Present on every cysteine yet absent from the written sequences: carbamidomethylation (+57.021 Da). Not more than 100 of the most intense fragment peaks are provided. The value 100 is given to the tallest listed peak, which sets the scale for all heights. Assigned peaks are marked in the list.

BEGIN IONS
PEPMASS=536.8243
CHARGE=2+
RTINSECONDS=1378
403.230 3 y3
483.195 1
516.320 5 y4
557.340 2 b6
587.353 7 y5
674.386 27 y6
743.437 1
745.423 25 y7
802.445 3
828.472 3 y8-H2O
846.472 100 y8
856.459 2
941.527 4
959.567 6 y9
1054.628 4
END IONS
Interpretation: LITASAIVER, 0.99
Modified residues: none
Theoretical neutral mass: 1071.6288 Da
Intensity explained: 92%
Backbone bonds with an ion: 7 of 9
Precursor neutral mass: 1071.634 Da
Stretches of unproven order: V8-R10

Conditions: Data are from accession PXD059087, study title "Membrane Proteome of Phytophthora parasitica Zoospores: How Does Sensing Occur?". The sample was taken from Phytophthora nicotianae. Sample conditions: material: zoospore flagella membrane fraction; time: zoospore stage; medium: V8 liquid medium, then 2% water agar for 7 days, zoospores released in water; extract: membrane-enriched (Mem-PER), SDS-PAGE gel band in-gel tryptic digest. The proteins underwent trypsin digestion. Note that the instrument was timsTOF Pro.